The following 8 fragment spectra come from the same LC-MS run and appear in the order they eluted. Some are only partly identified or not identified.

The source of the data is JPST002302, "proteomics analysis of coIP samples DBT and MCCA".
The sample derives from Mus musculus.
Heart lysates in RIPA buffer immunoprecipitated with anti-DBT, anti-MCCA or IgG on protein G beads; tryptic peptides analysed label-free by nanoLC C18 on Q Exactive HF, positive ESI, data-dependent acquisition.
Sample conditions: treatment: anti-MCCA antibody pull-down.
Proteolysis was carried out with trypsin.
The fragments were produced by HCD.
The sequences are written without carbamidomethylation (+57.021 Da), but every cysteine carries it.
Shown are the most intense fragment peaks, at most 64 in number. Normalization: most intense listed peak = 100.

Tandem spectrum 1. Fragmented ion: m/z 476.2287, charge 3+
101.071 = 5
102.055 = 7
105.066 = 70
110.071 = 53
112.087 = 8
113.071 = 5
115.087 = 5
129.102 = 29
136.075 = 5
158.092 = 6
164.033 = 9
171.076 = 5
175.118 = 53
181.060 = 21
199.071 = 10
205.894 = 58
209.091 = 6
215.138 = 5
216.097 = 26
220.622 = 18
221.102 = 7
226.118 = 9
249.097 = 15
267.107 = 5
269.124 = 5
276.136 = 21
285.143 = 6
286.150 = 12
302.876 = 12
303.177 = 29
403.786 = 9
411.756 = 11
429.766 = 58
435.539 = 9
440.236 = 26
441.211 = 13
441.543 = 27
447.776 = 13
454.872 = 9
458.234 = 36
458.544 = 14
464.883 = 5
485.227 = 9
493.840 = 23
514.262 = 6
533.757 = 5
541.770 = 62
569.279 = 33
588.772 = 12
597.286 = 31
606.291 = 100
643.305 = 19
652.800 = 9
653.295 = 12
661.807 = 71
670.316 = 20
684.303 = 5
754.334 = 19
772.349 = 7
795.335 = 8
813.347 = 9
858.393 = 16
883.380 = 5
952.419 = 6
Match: SQELREDEHQR
Posterior probability: 99%
Next best: none close
PTMs: none; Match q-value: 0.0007
Ion assignments: 101.071 = immonium Q, 102.055 = immonium E, 110.071 = immonium H, 112.087 = immonium R-NH3, 158.092 = y1-NH3, 175.118 = y1, 199.071 = b2-NH3, 216.097 = b2, 220.622 = y3²⁺, 249.097 = internal EH-H2O, 267.107 = internal EH, 276.136 = y4-H2O²⁺, 285.143 = y4²⁺, 286.150 = y2-NH3, 303.177 = y2, 440.236 = y3, 485.227 = y7²⁺, 514.262 = internal LRED, 541.770 = y8²⁺, 569.279 = y4, 597.286 = y9-H2O²⁺, 606.291 = y9²⁺, 661.807 = y10-NH3²⁺, 670.316 = y10²⁺, 684.303 = y5, 795.335 = y6-H2O, 813.347 = y6, 858.393 = b7, 952.419 = y7-NH3

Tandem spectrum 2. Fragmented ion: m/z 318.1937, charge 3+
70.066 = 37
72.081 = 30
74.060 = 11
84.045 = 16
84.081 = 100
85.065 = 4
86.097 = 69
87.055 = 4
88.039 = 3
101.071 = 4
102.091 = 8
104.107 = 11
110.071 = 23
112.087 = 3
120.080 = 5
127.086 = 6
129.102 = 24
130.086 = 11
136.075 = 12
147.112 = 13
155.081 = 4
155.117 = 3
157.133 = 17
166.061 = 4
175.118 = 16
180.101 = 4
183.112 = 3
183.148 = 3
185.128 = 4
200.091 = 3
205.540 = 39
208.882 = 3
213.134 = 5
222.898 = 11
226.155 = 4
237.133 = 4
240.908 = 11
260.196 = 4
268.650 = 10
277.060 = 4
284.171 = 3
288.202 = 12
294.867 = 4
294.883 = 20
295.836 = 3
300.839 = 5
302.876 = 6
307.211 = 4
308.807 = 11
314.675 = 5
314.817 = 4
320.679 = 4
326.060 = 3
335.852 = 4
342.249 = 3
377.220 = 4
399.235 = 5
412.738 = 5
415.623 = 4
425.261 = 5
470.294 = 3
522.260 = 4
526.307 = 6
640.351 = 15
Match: KALNTHLR
Posterior probability: 99%
Next best: none close
PTMs: none; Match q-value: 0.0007
Ion assignments: 74.060 = immonium T, 84.081 = immonium K-NH3, 86.097 = immonium L/I, 87.055 = immonium N, 110.071 = immonium H, 112.087 = immonium R-NH3, 175.118 = y1, 183.112 = b2-NH3, 213.134 = y3²⁺, 288.202 = y2, 320.679 = y5²⁺, 377.220 = y6²⁺, 412.738 = y7²⁺, 425.261 = y3, 526.307 = y4, 640.351 = y5

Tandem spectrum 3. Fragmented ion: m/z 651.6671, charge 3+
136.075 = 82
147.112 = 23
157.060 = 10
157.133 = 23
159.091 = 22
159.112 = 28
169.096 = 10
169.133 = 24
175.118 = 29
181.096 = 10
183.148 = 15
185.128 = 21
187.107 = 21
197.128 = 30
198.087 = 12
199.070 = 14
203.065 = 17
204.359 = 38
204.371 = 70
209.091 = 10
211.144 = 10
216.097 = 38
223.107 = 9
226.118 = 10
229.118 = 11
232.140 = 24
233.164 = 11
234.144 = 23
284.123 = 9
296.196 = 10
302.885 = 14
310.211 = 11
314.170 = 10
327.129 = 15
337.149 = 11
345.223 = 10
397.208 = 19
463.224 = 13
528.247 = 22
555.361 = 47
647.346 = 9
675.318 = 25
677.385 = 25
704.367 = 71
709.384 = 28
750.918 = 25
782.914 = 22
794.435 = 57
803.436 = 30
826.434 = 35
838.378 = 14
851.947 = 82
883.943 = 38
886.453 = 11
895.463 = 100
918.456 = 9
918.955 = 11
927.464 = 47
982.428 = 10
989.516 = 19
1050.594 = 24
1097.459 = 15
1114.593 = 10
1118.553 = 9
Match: VSDSFFRPSVM(+15.99)EPILGR
Posterior probability: 99%
Next best: none close
PTMs: oxidation on M11; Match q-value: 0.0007
Ion assignments: 159.112 = a2, 169.096 = b2-H2O, 175.118 = y1, 187.107 = b2, 232.140 = y2, 284.123 = b3-H2O, 345.223 = y3, 555.361 = y5, 677.385 = y12-CH4SO²⁺, 709.384 = y12²⁺, 750.918 = y13-CH4SO²⁺, 782.914 = y13²⁺, 794.435 = y14-CH4SO²⁺, 826.434 = y14²⁺, 851.947 = y15-CH4SO²⁺, 883.943 = y15²⁺, 895.463 = y16-CH4SO²⁺, 918.456 = b8-H2O, 918.955 = y16-NH3²⁺, 927.464 = y16²⁺, 1050.594 = y10-CH4SO, 1114.593 = y10
Probably mixed in: NTEPVLDSDGSYFMYSK/3 at m/z 651.62, with 147.112 = y1, 216.097 = b2, 234.144 = y2, 397.208 = y3, 528.247 = y4, 675.318 = y5, 838.378 = y6, 982.428 = y8, 1097.459 = y9

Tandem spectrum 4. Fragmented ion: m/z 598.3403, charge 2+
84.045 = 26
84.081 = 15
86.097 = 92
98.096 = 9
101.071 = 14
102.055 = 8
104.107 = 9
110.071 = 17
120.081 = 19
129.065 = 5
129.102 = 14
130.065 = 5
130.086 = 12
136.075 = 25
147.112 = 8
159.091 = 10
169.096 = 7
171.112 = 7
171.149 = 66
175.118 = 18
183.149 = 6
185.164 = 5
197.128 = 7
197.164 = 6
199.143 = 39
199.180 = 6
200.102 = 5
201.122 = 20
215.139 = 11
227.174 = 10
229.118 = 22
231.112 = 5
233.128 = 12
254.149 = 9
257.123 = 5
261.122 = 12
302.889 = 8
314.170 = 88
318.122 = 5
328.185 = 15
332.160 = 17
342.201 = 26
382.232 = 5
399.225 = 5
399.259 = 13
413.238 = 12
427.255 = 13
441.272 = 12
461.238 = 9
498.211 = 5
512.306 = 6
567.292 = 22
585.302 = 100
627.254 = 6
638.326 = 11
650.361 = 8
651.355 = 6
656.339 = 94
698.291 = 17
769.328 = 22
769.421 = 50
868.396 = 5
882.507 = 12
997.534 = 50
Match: LIAEIAFQYK
Posterior probability: 98%
Next best: none close
PTMs: none; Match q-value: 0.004
Ion assignments: 84.045 = immonium E-H2O, 84.081 = immonium K-NH3, 86.097 = immonium L/I, 101.071 = immonium Q, 102.055 = immonium E, 120.081 = immonium F, 129.102 = y1-H2O, 130.086 = y1-NH3, 136.075 = immonium Y, 147.112 = y1, 199.180 = a2, 227.174 = b2, 314.170 = internal IAE, 399.259 = a4, 427.255 = b4, 461.238 = internal EIAF, 567.292 = y4-H2O, 585.302 = y4, 656.339 = y5, 769.421 = y6

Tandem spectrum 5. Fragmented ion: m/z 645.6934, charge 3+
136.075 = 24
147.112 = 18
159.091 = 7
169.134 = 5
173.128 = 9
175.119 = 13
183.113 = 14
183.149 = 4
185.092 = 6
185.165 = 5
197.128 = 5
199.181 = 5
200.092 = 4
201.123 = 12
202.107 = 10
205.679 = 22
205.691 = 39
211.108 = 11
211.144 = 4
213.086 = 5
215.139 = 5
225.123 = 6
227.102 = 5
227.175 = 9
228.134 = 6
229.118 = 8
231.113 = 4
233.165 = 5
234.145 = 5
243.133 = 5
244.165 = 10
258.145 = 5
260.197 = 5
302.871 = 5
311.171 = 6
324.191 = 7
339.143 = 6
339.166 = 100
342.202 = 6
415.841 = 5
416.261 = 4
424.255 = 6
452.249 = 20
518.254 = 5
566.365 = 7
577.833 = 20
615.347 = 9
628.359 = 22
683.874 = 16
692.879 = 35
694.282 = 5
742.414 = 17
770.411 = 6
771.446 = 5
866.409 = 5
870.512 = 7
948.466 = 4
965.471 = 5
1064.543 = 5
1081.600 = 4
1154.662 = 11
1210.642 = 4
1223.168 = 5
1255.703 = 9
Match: (-17.03)-QVQLVETGGGLVRPGNSLK
Posterior probability: 99%
Next best: none close
PTMs: cyclisation to pyroglutamate on the N-terminus; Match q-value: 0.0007
Ion assignments: 147.112 = y1, 173.128 = internal SL-CO, 183.113 = a2, 201.123 = internal SL, 211.108 = b2, 228.134 = internal VQ, 229.118 = internal VE, 260.197 = y2, 311.171 = a3, 324.191 = internal LVE-H2O, 339.166 = b3, 342.202 = internal LVE, 424.255 = a4, 452.249 = b4, 577.833 = y12²⁺, 615.347 = y6, 628.359 = y13²⁺, 683.874 = y14-H2O²⁺, 692.879 = y14²⁺, 742.414 = y15²⁺, 771.446 = y7, 870.512 = y8, 1154.662 = y12, 1255.703 = y13

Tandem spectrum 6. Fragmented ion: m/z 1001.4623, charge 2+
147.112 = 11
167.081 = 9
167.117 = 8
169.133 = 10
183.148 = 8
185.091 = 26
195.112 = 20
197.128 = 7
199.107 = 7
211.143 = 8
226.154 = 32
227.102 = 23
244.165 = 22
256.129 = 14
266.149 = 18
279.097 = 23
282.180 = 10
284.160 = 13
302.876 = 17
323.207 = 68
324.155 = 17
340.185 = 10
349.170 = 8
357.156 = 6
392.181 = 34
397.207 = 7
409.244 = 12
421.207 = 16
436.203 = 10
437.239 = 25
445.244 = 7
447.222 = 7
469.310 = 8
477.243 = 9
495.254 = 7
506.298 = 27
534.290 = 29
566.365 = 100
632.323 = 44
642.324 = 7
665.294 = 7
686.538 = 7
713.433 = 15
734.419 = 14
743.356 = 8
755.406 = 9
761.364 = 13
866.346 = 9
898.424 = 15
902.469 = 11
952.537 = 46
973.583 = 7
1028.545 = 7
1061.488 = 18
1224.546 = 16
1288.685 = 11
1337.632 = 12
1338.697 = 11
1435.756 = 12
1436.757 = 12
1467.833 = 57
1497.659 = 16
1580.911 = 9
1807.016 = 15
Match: YDLLCLYYHEPVSSDK
Posterior probability: 99%
Next best: none close
PTMs: only the fixed ones; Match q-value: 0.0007
Ion assignments: 147.112 = y1, 266.149 = internal PVS-H2O, 279.097 = b2, 284.160 = internal PVS, 349.170 = y3, 392.181 = b3, 436.203 = y4, 632.323 = y6, 665.294 = b5, 743.356 = y7-H2O, 761.364 = y7, 898.424 = y8, 1061.488 = y9, 1224.546 = y10, 1337.632 = y11, 1497.659 = y12

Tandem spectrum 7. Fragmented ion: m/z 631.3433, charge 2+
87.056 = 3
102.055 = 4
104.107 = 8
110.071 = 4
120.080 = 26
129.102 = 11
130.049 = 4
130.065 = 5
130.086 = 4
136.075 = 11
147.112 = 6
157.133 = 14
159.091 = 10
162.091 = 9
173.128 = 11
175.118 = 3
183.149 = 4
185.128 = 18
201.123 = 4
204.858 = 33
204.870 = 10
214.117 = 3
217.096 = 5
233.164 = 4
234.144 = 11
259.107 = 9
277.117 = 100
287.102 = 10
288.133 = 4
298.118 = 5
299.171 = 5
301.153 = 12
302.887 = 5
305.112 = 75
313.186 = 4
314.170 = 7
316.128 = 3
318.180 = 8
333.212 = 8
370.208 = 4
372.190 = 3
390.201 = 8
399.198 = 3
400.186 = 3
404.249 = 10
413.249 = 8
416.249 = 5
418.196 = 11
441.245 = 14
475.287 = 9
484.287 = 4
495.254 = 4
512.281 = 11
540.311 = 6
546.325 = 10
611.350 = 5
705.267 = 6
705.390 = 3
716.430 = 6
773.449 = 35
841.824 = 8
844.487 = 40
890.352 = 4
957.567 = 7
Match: unidentified

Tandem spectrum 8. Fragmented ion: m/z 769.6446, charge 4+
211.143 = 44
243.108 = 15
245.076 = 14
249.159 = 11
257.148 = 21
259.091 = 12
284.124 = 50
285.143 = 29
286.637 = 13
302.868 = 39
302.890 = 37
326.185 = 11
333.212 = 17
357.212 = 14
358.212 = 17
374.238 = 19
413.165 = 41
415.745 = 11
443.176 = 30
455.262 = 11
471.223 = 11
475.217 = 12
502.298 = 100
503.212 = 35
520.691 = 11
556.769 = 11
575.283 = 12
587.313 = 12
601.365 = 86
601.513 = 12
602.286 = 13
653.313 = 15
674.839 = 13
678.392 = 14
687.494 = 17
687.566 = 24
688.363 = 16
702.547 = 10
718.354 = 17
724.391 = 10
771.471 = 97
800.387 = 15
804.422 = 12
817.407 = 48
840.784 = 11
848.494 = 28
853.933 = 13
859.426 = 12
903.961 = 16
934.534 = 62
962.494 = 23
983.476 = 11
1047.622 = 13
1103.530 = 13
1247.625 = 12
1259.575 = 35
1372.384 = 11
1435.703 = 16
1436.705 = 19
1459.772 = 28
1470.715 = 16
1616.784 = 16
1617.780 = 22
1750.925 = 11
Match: KMDVTIEPSEEPLFPADELYGIVGANLK
Posterior probability: 90%
Next best: none close
PTMs: none; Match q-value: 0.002
Ion assignments: 243.108 = internal GAN, 284.124 = internal PAD, 357.212 = y3-NH3, 358.212 = internal PLF, 374.238 = y3, 413.165 = internal PADE, 443.176 = internal EPSE, 455.262 = internal PLFP, 502.298 = y5, 556.769 = b10-H2O²⁺, 575.283 = b5, 601.365 = y6, 653.313 = internal PSEEPL, 688.363 = b6, 771.471 = y8, 800.387 = b7-NH3, 817.407 = b7, 934.534 = y9, 983.476 = b9-H2O, 1047.622 = y10, 1259.575 = b11, 1459.772 = y14, 1616.784 = b14, 1617.780 = b14 iso1